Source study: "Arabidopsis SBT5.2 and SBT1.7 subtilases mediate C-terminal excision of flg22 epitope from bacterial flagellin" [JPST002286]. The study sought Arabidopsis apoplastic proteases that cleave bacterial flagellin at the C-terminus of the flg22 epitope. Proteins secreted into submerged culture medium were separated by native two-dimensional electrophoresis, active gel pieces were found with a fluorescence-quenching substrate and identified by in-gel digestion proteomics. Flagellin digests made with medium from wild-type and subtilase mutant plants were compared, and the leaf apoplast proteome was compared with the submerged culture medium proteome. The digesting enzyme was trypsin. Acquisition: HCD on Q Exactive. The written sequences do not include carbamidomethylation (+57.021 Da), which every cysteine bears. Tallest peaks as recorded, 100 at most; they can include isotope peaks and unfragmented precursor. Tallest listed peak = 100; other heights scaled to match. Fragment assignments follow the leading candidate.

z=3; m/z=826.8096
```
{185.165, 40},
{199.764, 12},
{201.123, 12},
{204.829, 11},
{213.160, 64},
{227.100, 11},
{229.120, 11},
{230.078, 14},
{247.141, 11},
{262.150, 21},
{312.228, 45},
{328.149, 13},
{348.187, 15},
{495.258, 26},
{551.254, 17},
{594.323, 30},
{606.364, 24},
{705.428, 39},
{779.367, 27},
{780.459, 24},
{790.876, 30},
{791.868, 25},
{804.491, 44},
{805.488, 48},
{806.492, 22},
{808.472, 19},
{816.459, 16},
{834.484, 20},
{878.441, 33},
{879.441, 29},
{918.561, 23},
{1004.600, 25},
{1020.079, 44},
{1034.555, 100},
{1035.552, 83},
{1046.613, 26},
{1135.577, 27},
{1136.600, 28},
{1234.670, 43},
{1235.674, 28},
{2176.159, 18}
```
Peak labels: 348.187 is y3 +NSK | 495.258 is y4 +F | 594.323 is y5 +V | 808.472 is y7 +TL | 1034.555 is y9 +PE | 1135.577 is y10 +T | 1234.670 is y11 +V | 213.160 is b2 +VL | 312.228 is b3 +V | 805.488 is b8 | 918.561 is b9 +I | 1046.613 is b10 +Q | 185.165 is a2 | 201.123 is internal VT | 227.100 is internal EP | 229.120 is internal VE | 328.149 is internal TPE | 606.364 is internal PPLGIQ | 806.492 is b8 isotope | 1035.552 is y9 isotope | 1235.674 is y11 isotope
Ranking: {"VLVEPPLGIQVVVTPETLVFNSK": 0.99}
Modifications: none
Error: -3.0 ppm
Share of listed intensity explained: 59%
Bonds covered: 12 of 22
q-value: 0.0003